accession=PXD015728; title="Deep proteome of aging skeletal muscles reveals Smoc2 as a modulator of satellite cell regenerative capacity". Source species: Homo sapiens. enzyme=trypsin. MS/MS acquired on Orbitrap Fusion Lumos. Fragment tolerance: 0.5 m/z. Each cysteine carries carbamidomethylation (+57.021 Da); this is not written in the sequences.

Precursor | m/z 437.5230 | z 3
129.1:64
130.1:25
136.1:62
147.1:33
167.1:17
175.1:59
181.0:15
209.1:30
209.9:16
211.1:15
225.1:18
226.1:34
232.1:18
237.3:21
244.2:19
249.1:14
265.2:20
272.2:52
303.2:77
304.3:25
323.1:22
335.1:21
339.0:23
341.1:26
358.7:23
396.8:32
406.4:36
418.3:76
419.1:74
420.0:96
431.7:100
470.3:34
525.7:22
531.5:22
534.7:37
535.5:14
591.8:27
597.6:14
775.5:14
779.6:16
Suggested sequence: QNEFRDDACR, secure, 99%
Mods: only the fixed ones
Molecular formula: C51H79N19O20S
Error: +0.2 ppm
Explained intensity: 28%
Measured neutral mass: 1309.547 Da
Order not fixed by the main ion series: R5-D7
Interpreted peaks:
129.1:64 "?"
130.1:25 "?"
136.1:62 "?"
147.1:33 "?"
167.1:17 "?"
175.1:59 "y1"
181.0:15 "?"
209.1:30 "?"
209.9:16 "?"
211.1:15 "?"
225.1:18 "b2-H2O"
226.1:34 "?"
232.1:18 "?"
237.3:21 "?"
244.2:19 "?"
249.1:14 "?"
265.2:20 "y6^3"
272.2:52 "?"
303.2:77 "?"
304.3:25 "?"
323.1:22 "?"
335.1:21 "y2"
339.0:23 "?"
341.1:26 "?"
358.7:23 "?"
396.8:32 "y6^2"
406.4:36 "y3"
418.3:76 "?"
419.1:74 "?"
420.0:96 "?"
431.7:100 "precursor-H2O^3"
470.3:34 "y7^2"
525.7:22 "?"
531.5:22 "?"
534.7:37 "y8^2"
535.5:14 "?"
591.8:27 "y9^2"
597.6:14 "?"
775.5:14 "?"
779.6:16 "?"